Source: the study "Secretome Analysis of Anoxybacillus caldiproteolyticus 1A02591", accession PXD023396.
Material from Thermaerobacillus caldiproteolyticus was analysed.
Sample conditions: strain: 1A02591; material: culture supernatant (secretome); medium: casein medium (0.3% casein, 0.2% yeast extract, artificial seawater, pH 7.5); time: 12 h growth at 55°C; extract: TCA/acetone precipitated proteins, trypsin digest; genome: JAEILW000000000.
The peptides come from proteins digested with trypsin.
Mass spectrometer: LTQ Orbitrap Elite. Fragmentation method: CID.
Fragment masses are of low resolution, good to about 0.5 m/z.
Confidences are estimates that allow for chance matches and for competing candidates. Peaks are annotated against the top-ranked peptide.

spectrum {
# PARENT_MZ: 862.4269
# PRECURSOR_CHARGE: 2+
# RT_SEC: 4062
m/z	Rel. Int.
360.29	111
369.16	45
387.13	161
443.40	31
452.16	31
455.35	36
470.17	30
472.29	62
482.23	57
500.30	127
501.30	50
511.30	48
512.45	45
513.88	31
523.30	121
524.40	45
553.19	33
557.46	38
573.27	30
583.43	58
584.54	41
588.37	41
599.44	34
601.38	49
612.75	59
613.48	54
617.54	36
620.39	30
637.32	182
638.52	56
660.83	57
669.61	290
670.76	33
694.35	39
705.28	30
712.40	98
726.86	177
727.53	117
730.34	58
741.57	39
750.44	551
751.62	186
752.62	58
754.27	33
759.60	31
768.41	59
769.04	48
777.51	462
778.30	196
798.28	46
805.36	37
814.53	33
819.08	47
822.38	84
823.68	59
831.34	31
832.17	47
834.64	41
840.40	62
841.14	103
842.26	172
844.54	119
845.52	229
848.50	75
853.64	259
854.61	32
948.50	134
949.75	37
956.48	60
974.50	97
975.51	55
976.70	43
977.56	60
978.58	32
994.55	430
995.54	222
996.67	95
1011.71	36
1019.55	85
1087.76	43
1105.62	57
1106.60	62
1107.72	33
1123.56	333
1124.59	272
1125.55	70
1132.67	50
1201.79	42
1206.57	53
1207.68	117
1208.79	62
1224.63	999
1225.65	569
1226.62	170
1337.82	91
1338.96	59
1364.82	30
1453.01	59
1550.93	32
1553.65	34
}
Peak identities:
y10: 1224.63
y10 isotope: 1225.65
y6: 750.44
y13 2+: 777.51
y8: 994.55
y9: 1123.56
y11 2+: 669.61
y9 isotope: 1124.59
prec-H2O 2+: 853.64
y8 isotope: 995.54
y6 isotope: 751.62
y5: 637.32
y12 2+: 726.86
b4: 387.13
b5: 500.30
y4: 523.30
y3: 360.29
b7-H2O: 712.40
b9: 974.50
y11: 1337.82
y7-NH3: 848.50
y9-NH3: 1106.60
a5: 472.29
b9-H2O: 956.48
y8-NH3: 977.56
y11 isotope: 1338.96
b7: 730.34
b5-H2O: 482.23
y9-H2O: 1105.62
y5 isotope: 638.52
b9 isotope: 975.51
y10-H2O: 1206.57
b5 isotope: 501.30
b6: 601.38
y4 isotope: 524.40
b4-H2O: 369.16
y9-NH3 isotope: 1107.72
y8-NH3 isotope: 978.58
y5-NH3: 620.39
a6: 573.27
Candidate peptides:
* GITDITEEDLNYGKR | firm
Elemental formula: C73H118N20O28 | Calculated monoisotopic mass: 1722.8424 Da | Precursor error: -1.9 ppm | Neutral mass: 1722.839 Da